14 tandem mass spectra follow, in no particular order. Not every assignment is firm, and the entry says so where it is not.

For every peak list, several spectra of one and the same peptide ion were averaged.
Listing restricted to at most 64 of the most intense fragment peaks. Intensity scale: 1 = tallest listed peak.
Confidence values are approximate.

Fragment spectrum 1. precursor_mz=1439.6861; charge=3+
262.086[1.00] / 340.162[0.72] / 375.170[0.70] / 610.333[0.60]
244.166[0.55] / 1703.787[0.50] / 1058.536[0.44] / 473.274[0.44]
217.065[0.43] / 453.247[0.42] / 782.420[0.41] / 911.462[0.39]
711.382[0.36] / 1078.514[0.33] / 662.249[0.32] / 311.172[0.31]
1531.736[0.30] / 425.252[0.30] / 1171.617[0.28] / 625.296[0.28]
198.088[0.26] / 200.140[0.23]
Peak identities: 198.088 (b2-CH4SO), 244.166 (y2), 262.086 (b2), 311.172 (b3-CH4SO), 340.162 (PGAN internal), 375.170 (b3), 453.247 (PGANI internal), 473.274 (y5), 610.333 (y6), 662.249 (b6), 711.382 (y7), 782.420 (y8), 911.462 (y9), 1058.536 (y10), 1078.514 (y21++), 1171.617 (y11), 1531.736 (y14), 1703.787 (y16)
Call: M[Oxidation]NLN[Deamidated]GDYISDALAAQVGGIGIAPGANIGDEC[Carbamidomethyl]ALFEATHGTAPK 0.90
Elemental formula: C185H290N50O65S2 | Matched intensity: 87% | Protein match: Isocitrate dehydrogenase [NADP] (icd, P08200) | Organism: Escherichia coli

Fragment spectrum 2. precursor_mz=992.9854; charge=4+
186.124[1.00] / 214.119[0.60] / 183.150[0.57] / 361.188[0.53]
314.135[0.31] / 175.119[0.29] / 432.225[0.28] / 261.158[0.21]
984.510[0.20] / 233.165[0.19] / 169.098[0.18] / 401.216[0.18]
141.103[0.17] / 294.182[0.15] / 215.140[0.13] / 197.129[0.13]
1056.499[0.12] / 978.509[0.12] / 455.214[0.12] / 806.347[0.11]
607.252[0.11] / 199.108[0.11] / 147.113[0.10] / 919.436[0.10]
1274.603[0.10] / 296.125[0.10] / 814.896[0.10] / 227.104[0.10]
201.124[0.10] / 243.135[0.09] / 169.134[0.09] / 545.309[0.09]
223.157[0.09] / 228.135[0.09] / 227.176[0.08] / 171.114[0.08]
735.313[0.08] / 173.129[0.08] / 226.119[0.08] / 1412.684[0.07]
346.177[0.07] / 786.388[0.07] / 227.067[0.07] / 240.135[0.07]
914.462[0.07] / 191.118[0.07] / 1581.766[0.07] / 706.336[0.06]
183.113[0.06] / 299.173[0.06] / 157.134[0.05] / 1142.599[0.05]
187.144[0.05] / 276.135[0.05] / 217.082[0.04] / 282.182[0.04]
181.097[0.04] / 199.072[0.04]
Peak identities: 147.113 (y1), 261.158 (y2), 607.252 (y5), 706.336 (y12++), 735.313 (y6), 806.347 (y7), 919.436 (y8), 1056.499 (y9), 1274.603 (y11), 1581.766 (y14)
Call: N[Deamidated]VFALPTDM[Oxidation]PIEDGAFIEPITVGLHAFHLAQGC[Carbamidomethyl]ENK 0.90
Elemental formula: C178H270N44O55S2 | Matched intensity: 13% | Protein match: Galactitol 1-phosphate 5-dehydrogenase (gatD, P0A9S3) | Organism: Escherichia coli

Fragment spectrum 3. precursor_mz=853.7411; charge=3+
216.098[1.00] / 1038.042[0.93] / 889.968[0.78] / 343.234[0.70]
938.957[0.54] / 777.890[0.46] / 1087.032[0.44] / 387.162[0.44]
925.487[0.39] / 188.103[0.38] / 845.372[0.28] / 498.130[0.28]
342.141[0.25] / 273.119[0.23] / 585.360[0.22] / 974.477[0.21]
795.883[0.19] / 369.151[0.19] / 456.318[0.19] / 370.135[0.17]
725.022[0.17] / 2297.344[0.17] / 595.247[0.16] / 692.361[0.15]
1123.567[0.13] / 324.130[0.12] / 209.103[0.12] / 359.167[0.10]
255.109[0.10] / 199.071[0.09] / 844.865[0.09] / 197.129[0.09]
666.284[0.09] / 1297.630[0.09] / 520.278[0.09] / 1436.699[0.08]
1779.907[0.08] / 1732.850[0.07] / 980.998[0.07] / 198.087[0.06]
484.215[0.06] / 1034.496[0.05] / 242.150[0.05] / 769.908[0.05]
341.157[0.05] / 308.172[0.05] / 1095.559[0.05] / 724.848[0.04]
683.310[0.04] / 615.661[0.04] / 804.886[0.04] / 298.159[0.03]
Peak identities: 188.103 (a2), 197.129 (PV internal), 198.087 (b2-H2O), 199.071 (b2-NH3), 216.098 (b2), 242.150 (IGA internal), 255.109 (b3-H2O), 273.119 (b3), 343.234 (y3), 359.167 (a4), 369.151 (b4-H2O), 370.135 (b4-NH3), 387.162 (b4), 456.318 (y4), 484.215 (b5), 585.360 (y5), 595.247 (b6-NH3), 666.284 (b7-NH3), 683.310 (b7), 889.968 (y17-H3PO4++), 925.487 (y18-H3PO4++), 938.957 (y17++), 974.477 (y18++), 1034.496 (b11-NH3), 1038.042 (y20-H3PO4++), 1087.032 (y20++), 1123.567 (y22-H3PO4++), 1297.630 (y12-H3PO4)
Call: NTGNPQAPGTLIGAS[Phospho]RDEDELPVK 0.85; NTGNPQAPGT[Phospho]LIGASRDEDELPVK 0.05
Elemental formula: C104H172N31O42P | Matched intensity: 73% | Protein match: Bifunctional aspartokinase/homoserine dehydrogenase 1 (thrA, P00561) | Organism: Escherichia coli

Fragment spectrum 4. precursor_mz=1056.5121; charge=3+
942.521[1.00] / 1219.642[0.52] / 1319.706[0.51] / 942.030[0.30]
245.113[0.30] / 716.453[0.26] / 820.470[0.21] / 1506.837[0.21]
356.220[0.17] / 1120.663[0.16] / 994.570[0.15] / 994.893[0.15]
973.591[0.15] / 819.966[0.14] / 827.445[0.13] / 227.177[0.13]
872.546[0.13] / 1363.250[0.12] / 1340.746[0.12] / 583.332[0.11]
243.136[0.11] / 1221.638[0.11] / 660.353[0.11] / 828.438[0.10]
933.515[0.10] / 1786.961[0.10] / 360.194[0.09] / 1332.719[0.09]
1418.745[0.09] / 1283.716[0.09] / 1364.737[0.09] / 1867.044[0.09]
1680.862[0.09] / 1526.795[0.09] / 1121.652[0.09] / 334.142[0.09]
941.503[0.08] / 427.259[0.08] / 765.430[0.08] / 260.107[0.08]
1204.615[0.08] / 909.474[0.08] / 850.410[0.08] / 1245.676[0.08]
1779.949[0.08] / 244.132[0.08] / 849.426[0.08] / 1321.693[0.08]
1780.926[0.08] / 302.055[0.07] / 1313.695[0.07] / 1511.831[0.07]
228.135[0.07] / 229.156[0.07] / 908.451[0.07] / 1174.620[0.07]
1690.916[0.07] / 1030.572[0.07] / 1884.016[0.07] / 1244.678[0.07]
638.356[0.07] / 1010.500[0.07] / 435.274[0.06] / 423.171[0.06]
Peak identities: 260.107 (b2), 423.171 (b3), 435.274 (y3), 716.453 (y6), 872.546 (y8), 973.591 (y9), 1120.663 (y10), 1121.652 (y10 13C), 1283.716 (y11), 1340.746 (y12), 1526.795 (y14)
Call: MQYPIN[Deamidated]EM[Oxidation]FQTLQGEGYFTGVPAIFIR 0.90
Elemental formula: C146H215N33O42S2 | Matched intensity: 15% | Protein match: 7-carboxy-7-deazaguanine synthase (queE, P64554) | Organism: Escherichia coli

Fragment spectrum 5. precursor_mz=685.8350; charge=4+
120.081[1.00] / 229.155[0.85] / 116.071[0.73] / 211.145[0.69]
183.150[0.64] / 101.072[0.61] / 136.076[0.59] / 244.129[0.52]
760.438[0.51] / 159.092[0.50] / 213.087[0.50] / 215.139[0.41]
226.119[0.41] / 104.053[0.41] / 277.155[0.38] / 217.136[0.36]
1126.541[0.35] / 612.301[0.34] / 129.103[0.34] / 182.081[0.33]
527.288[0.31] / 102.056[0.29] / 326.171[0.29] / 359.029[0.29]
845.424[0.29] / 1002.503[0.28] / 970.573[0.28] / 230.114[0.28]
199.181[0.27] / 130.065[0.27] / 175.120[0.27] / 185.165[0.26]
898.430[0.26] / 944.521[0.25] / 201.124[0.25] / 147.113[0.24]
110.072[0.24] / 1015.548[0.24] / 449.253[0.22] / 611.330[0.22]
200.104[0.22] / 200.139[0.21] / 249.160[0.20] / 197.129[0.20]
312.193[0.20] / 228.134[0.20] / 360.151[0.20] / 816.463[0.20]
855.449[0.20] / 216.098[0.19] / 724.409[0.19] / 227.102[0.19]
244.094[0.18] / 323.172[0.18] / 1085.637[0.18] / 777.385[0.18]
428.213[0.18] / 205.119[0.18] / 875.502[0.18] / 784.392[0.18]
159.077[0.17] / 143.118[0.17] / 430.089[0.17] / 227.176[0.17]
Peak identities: 101.072 (imm(Q)), 102.056 (imm(E)), 104.053 (imm(M)), 110.072 (imm(H)), 129.103 (y1-H2O), 147.113 (y1), 159.092 (imm(W)), 611.330 (y5), 612.301 (y10-H2O++), 724.409 (y6), 855.449 (y7)
Call: MN[Deamidated]TALAQQIANEGGVEAWMIAQQHK 0.50; MNTALAQQIAN[Deamidated]EGGVEAWMIAQQHK 0.10; none of these 0.40

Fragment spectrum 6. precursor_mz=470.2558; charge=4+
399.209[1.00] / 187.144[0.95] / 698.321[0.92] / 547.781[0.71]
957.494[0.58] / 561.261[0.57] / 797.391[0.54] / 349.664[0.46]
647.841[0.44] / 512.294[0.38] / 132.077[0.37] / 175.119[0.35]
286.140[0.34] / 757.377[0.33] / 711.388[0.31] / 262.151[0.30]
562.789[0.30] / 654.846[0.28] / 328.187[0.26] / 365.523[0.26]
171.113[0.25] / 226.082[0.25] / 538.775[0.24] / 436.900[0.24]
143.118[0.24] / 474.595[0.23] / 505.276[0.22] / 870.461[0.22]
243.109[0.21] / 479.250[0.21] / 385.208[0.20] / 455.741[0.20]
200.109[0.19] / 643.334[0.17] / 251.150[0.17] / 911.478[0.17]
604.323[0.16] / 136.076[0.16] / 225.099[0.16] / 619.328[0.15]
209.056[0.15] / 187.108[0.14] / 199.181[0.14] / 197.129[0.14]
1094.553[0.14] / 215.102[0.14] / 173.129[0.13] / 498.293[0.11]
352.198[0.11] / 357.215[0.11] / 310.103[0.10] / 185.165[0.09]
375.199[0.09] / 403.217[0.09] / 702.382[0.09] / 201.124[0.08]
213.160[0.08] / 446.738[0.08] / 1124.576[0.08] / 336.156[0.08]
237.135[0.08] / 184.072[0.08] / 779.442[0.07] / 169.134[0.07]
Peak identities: 173.129 (SL-CO internal), 175.119 (y1), 200.109 (y3++), 201.124 (SL internal), 225.099 (b2-H2O), 226.082 (b2-NH3), 243.109 (b2), 251.150 (LH internal), 262.151 (y2), 352.198 (TLH internal), 365.523 (y9+++), 399.209 (y3), 403.217 (y10+++), 436.900 (y11+++), 474.595 (y12+++), 479.250 (y8++), 512.294 (y4), 538.775 (y9-H2O++), 547.781 (y9++), 604.323 (y10++), 643.334 (y5), 654.846 (y11++), 702.382 (y12-H2O++), 711.388 (y12++), 757.377 (y6), 870.461 (y7), 957.494 (y8), 1094.553 (y9)
Call: NQTLLTLHSLNMLHSR 0.99
Elemental formula: C80H136N26O24S | Matched intensity: 47% | Protein match: Lysine-sensitive aspartokinase 3 (lysC, P08660) | Organism: Escherichia coli

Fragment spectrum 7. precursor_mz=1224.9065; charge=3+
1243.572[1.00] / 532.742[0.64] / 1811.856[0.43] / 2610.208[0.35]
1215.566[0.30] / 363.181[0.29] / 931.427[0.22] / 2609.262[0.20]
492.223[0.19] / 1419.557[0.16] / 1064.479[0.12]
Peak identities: 363.181 (y3), 492.223 (y4), 532.742 (y9++), 931.427 (y16++), 1064.479 (y9), 1215.566 (y22++), 1243.572 (b10), 1419.557 (y12-NH3), 1811.856 (b16)
Call: NQLEVMREQDAPITADQLLAPC[Carbamidomethyl]DGERTEEGMR 0.60; none of these 0.40

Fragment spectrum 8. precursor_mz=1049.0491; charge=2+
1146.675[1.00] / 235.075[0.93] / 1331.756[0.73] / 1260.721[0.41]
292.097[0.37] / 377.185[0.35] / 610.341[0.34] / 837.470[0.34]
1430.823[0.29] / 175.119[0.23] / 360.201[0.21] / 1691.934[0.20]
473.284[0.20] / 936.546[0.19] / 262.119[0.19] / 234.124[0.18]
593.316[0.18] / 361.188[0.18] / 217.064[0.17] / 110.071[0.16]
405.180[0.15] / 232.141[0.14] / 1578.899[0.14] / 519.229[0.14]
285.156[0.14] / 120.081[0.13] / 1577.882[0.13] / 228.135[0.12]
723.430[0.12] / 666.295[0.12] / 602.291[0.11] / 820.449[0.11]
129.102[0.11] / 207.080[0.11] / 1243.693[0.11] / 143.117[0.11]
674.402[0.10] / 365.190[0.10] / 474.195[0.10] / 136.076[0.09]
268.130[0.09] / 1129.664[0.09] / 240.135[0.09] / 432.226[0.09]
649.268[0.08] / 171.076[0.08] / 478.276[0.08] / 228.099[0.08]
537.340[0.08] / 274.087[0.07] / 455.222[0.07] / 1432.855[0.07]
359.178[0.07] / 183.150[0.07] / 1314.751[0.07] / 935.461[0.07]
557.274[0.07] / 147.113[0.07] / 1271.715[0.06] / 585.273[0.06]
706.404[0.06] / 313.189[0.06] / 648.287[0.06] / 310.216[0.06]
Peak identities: 110.071 (imm(H)), 120.081 (imm(F)), 171.076 (b2-CH4SO), 175.119 (y1), 207.080 (a2), 217.064 (b2-H2O), 228.099 (b3-CH4SO), 228.135 (NI internal), 232.141 (y2), 235.075 (b2), 274.087 (b3-H2O), 285.156 (VAN internal), 292.097 (b3), 310.216 (PLV internal), 360.201 (y3), 365.190 (NIH internal), 377.185 (a4), 405.180 (b4), 432.226 (FVAN internal), 473.284 (y4), 478.276 (NIHL internal), 537.340 (PLVNI internal), 593.316 (y5-NH3), 610.341 (y5), 649.268 (b6-H2O), 674.402 (PLVNIH internal), 706.404 (y6-NH3), 723.430 (y6), 820.449 (y7-NH3), 837.470 (y7), 936.546 (y8), 1146.675 (y10), 1243.693 (y11-NH3), 1260.721 (y11), 1331.756 (y12), 1430.823 (y13), 1577.882 (y14), 1578.899 (y14 13C)
Call: M[Oxidation]SGIN[Deamidated]FVANPLVNIHLQGR 0.99
Elemental formula: C92H149N27O27S | Matched intensity: 76% | Protein match: Cytosine deaminase (codA, P25524) | Organism: Escherichia coli

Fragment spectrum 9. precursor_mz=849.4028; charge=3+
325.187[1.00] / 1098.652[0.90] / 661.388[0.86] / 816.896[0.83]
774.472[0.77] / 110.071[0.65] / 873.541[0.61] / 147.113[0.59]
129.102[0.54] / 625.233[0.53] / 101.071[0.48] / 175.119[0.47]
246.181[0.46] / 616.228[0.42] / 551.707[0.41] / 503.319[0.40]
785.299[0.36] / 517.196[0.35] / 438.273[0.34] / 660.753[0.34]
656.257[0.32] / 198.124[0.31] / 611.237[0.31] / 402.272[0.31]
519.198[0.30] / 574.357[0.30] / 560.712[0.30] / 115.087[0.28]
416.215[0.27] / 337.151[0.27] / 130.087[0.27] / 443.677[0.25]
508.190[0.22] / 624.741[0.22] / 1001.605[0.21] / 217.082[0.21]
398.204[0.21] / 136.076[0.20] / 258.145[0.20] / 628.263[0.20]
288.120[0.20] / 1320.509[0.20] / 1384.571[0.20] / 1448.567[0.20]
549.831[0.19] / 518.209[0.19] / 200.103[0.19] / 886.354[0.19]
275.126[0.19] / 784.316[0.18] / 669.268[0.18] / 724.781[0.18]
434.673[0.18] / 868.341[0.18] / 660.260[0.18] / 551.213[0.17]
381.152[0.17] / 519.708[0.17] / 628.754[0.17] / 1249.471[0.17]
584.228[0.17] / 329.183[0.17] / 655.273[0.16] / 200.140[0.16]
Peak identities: 101.071 (imm(Q)), 110.071 (imm(H)), 129.102 (y1-H2O), 130.087 (y1-NH3), 147.113 (y1), 200.103 (AQ internal), 217.082 (a2), 246.181 (y2), 258.145 (TGV internal), 275.126 (HH internal), 288.120 (SEA internal), 325.187 (PQV internal), 329.183 (ATGV internal), 402.272 (y4), 434.673 (b7-H2O++), 438.273 (PQVI internal), 443.677 (b7++), 503.319 (y5), 508.190 (b8-H2O++), 517.196 (b8++), 519.198 (b4), 549.831 (y11++), 551.707 (b9-H2O++), 560.712 (b9++), 574.357 (y6), 616.228 (b10-H2O++), 625.233 (b10++), 628.263 (a5), 656.257 (b5), 660.753 (b11++), 661.388 (y7), 724.781 (b12++), 774.472 (y8), 785.299 (b6), 868.341 (b7-H2O), 873.541 (y9), 886.354 (b7), 1001.605 (y10), 1098.652 (y11), 1249.471 (b10), 1320.509 (b11), 1384.571 (b12-CH4SO), 1448.567 (b12)
Call: N[Deamidated]EHHHETM[Oxidation]SEAQPQVISATGVVK 0.99
Elemental formula: C106H168N32O39S | Matched intensity: 75% | Protein match: Cation efflux system protein CusF (cusF, P77214) | Organism: Escherichia coli

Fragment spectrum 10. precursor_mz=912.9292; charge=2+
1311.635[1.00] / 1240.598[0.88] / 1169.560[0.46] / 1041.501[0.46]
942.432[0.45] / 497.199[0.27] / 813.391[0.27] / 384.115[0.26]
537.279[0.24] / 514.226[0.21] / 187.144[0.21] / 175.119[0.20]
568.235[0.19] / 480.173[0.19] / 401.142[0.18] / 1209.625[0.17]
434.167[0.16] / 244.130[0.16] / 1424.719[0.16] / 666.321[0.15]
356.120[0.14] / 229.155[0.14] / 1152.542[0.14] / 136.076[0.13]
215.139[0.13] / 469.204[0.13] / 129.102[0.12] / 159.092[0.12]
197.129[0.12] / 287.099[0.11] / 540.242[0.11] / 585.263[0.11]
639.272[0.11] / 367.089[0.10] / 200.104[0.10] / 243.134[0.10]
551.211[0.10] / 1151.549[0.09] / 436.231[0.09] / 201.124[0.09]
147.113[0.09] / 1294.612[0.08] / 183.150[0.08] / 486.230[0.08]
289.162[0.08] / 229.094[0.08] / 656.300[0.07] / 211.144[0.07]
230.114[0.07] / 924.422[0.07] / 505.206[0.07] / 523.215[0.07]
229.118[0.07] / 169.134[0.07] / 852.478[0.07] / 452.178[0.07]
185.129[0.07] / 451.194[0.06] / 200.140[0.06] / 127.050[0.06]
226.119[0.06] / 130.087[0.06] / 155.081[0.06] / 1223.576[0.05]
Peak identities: 175.119 (y1), 185.129 (LA internal), 200.104 (AQ internal), 201.124 (VE-CO internal), 229.094 (NN internal), 229.118 (VE internal), 287.099 (b3), 289.162 (y2), 384.115 (b4-NH3), 401.142 (b4), 436.231 (y3), 486.230 (a5), 497.199 (b5-NH3), 514.226 (b5), 537.279 (y4), 568.235 (b6-NH3), 585.263 (b6), 639.272 (b7-NH3), 656.300 (b7), 666.321 (y5), 813.391 (y6), 924.422 (y7-H2O), 942.432 (y7), 1041.501 (y8), 1151.549 (y9-H2O), 1152.542 (y9-NH3), 1169.560 (y9), 1223.576 (y10-NH3), 1240.598 (y10), 1294.612 (y11-NH3), 1311.635 (y11), 1424.719 (y12)
Call: N[Deamidated]GNNLAAQVEFETFNR 0.50; NGN[Deamidated]NLAAQVEFETFNR 0.45
Protein match: RNA polymerase-associated protein RapA (rapA, P60240) | Organism: Escherichia coli

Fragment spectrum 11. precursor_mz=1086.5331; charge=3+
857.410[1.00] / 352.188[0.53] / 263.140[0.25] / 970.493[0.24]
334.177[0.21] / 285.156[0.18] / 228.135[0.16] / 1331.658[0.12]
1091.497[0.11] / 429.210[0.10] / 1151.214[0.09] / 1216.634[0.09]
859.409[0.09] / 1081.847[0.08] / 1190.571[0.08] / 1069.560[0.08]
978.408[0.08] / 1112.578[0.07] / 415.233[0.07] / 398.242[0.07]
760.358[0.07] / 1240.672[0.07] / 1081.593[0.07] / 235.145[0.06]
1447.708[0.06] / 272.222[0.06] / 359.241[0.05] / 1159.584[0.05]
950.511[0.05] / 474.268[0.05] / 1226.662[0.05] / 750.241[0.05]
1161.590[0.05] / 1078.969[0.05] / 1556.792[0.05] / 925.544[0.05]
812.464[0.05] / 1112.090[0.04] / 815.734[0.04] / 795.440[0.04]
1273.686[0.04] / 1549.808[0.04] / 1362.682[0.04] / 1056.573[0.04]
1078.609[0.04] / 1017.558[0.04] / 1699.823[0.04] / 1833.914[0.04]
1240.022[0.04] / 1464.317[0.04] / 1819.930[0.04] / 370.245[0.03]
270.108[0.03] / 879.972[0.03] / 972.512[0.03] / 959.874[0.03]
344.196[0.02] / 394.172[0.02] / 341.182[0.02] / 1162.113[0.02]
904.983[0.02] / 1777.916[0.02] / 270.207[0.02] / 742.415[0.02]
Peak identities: 270.108 (PDG internal), 344.196 (PVF internal), 359.241 (y3), 415.233 (PVFA internal), 429.210 (y8++), 474.268 (y4), 742.415 (b7), 760.358 (y7), 795.440 (b8-H2O), 857.410 (y8), 970.493 (y9), 1069.560 (y10), 1216.634 (y11), 1331.658 (y12), 1699.823 (y16)
Call: N[Deamidated]LGIPVFAIVDTN[Deamidated]SDPDGVDFVIPGNDDAIR 0.90
Elemental formula: C144H221N35O51 | Matched intensity: 37% | Protein match: Small ribosomal subunit protein uS2 (rpsB, P0A7V0) | Organism: Escherichia coli

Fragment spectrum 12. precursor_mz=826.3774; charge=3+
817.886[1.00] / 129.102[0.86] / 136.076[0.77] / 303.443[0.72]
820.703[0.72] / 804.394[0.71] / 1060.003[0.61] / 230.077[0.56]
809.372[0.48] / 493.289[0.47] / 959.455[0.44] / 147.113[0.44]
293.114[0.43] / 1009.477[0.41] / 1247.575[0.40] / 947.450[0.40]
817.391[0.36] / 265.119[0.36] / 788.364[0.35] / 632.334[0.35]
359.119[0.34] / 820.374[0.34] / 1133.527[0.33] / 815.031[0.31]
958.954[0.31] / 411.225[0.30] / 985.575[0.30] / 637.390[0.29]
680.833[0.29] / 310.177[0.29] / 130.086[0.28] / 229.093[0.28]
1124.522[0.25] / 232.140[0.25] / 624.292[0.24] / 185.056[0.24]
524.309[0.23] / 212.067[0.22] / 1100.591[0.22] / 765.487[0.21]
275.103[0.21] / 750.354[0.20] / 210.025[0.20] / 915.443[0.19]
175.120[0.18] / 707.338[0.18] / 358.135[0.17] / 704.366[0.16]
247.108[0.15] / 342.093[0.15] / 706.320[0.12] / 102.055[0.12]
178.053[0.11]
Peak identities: 102.055 (imm(E)), 129.102 (y1-H2O), 130.086 (y1-NH3), 136.076 (imm(Y)), 147.113 (y1), 212.067 (b2-H2O), 230.077 (b2), 247.108 (TY-H2O internal), 265.119 (TY internal), 310.177 (y2), 342.093 (b3-NH3), 359.119 (b3), 411.225 (y3), 493.289 (y8++), 524.309 (y4), 632.334 (y10++), 637.390 (y5), 680.833 (y11-H2O++), 765.487 (y6), 820.374 (p-H2O+++), 820.703 (p-NH3+++), 915.443 (y14++), 958.954 (y15++), 959.455 (y15++ 13C), 985.575 (y8), 1009.477 (y16++), 1060.003 (y17++), 1100.591 (y9), 1124.522 (y18++)
Call: N[Deamidated]NETTSC[Carbamidomethyl]KYDYDGYKILTYK 0.65; NN[Deamidated]ETTSC[Carbamidomethyl]KYDYDGYKILTYK 0.35
Protein match: Metal-binding protein ZinT (zinT, P76344) | Organism: Escherichia coli

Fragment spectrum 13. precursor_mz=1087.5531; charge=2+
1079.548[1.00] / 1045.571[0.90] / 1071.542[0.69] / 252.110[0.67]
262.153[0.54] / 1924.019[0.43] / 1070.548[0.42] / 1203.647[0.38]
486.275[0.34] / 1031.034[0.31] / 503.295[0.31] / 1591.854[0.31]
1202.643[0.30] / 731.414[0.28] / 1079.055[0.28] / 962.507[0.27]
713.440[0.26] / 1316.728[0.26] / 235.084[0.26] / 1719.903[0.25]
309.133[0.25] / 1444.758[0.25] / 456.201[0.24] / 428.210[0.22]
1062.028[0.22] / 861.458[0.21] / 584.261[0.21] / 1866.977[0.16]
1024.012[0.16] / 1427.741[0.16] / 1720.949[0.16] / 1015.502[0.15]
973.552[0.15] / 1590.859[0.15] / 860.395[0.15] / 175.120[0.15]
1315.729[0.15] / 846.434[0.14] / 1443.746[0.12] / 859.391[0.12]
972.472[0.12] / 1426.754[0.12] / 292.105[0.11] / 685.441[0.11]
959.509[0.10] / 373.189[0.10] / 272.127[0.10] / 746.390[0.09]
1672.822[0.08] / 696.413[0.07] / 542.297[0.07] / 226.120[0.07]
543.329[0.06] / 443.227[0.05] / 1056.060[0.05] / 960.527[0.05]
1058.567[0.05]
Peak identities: 235.084 (b2-NH3), 252.110 (b2), 292.105 (b3-NH3), 309.133 (b3), 428.210 (a4), 456.201 (b4), 486.275 (y4-NH3), 503.295 (y4), 584.261 (b5), 731.414 (y6), 846.434 (y7), 859.391 (b7), 959.509 (y8), 960.527 (y8 13C), 972.472 (b8), 1079.055 (p-NH3++), 1202.643 (y11), 1203.647 (y11 13C), 1315.729 (y12), 1426.754 (y13-NH3), 1427.741 (y13-NH3 13C), 1590.859 (y14)
Call: NHGFQFQLGSVIDIDREAK 0.99
Elemental formula: C96H148N28O30 | Matched intensity: 37% | Protein match: Type II NADH:quinone oxidoreductase (ndh, P00393) | Organism: Escherichia coli

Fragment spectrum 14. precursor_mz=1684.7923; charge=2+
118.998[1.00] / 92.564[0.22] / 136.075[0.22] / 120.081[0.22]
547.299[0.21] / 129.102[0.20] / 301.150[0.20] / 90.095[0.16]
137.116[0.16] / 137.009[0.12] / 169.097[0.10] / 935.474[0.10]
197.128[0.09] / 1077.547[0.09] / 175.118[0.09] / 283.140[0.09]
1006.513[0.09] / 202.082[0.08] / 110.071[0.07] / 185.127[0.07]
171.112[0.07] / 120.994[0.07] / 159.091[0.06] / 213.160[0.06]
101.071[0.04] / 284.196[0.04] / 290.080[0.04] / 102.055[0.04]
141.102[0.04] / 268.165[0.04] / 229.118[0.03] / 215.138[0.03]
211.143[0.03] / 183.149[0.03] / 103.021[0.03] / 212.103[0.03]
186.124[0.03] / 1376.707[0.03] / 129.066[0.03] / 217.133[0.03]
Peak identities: 102.055 (imm(E)), 120.081 (imm(F)), 136.075 (imm(Y)), 175.118 (y1), 202.082 (b2), 268.165 (IGP internal), 283.140 (b3-H2O), 301.150 (b3), 547.299 (y5), 935.474 (y9), 1006.513 (y10), 1077.547 (y11)
Call: NSVIGDDC[Carbamidomethyl]EISPYTVVEDANLAAACTIGPFAR 0.60; none of these 0.40

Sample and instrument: Sample species: Escherichia coli. Note that fragmentation was by HCD.